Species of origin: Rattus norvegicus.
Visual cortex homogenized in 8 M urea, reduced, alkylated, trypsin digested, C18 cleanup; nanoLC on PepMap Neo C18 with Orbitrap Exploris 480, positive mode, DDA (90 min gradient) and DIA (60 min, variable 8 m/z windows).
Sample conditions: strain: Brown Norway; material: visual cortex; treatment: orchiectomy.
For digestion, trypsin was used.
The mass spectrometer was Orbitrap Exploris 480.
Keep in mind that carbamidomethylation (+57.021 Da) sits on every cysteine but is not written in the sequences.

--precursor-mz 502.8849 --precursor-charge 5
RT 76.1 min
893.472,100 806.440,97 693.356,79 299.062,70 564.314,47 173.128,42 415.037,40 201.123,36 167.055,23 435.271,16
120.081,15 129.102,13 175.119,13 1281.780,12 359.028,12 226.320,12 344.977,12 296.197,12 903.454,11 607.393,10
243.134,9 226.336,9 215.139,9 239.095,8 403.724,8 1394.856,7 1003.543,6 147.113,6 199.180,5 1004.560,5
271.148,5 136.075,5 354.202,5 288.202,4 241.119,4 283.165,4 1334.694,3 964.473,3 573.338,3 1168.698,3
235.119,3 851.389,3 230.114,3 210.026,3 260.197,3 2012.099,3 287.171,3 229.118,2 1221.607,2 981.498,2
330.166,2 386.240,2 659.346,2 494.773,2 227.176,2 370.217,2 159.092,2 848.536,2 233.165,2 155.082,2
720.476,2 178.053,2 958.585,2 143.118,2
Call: KGSLSTNEFKELVTQQLPHLLK [fairly confident, 90%]
Precursor mass error: -0.9 ppm
Matched intensity: 7%
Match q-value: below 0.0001
Precursor neutral mass: 2509.388 Da
Assigned peaks:
893.472,100[?] 806.440,97[?] 693.356,79[?] 299.062,70[?] 564.314,47[?] 173.128,42[?] 415.037,40[?] 201.123,36[?] 167.055,23[?] 435.271,16[?]
120.081,15[F immonium] 129.102,13[y1-H2O] 175.119,13[?] 1281.780,12[?] 359.028,12[?] 226.320,12[?] 344.977,12[?] 296.197,12[?] 903.454,11[?] 607.393,10[y5]
243.134,9[?] 226.336,9[?] 215.139,9[?] 239.095,8[?] 403.724,8[?] 1394.856,7[?] 1003.543,6[?] 147.113,6[y1] 199.180,5[?] 1004.560,5[?]
271.148,5[?] 136.075,5[?] 354.202,5[?] 288.202,4[?] 241.119,4[?] 283.165,4[?] 1334.694,3[b12] 964.473,3[b9] 573.338,3[?] 1168.698,3[?]
235.119,3[?] 851.389,3[?] 230.114,3[?] 210.026,3[?] 260.197,3[y2] 2012.099,3[?] 287.171,3[?] 229.118,2[?] 1221.607,2[b11] 981.498,2[?]
330.166,2[?] 386.240,2[b4] 659.346,2[?] 494.773,2[?] 227.176,2[?] 370.217,2[?] 159.092,2[?] 848.536,2[y7] 233.165,2[?] 155.082,2[?]
720.476,2[y6] 178.053,2[?] 958.585,2[?] 143.118,2[?]
Probably co-isolated: LSLEEFIR, charge 2, m/z 503.78; its peaks: 175.119 y1; 201.123 b2; 288.202 y2; 435.271 y3; 564.314 y4; 693.356 y5; 806.440 y6; 893.472 y7